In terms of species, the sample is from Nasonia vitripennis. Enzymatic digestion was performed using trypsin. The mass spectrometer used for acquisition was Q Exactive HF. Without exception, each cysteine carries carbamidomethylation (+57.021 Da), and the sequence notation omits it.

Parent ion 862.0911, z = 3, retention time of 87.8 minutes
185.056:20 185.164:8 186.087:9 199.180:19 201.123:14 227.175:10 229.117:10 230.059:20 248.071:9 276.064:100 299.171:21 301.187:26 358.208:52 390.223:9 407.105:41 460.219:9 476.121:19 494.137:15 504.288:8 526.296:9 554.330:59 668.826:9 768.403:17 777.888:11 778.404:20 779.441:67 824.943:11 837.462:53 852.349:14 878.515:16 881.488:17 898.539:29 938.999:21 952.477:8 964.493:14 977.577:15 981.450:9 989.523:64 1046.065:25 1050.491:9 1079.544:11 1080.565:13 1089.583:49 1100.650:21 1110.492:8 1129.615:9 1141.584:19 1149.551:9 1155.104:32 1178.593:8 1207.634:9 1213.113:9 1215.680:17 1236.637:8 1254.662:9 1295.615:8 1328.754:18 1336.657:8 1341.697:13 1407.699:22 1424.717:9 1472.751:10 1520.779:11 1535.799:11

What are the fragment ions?
y3	301.187
y4	358.208
y6	554.330
y8	837.462
y11	1236.637
y14	1535.799
y14 2+	768.403
y15 2+	824.943
y16 2+	881.488
y17 2+	938.999
y18 2+	989.523
y19 2+	1046.065
y20 2+	1089.583
y21 2+	1155.104
b2	276.064
b3	407.105
b4	494.137
a2	248.071
internal LL-CO	199.180
internal SL	201.123
internal LL	227.175
internal DL	229.117

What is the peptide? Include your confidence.
CDMSLTDLLGELQRDPWPVGPGK, 0.99

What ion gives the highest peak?
Peak at m/z 276.064, assigned b2: the first 2 residues (CD), charge 1+.

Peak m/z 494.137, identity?
What appears at m/z 494.137 is b4, namely the first 4 residues (CDMS), charge 1+.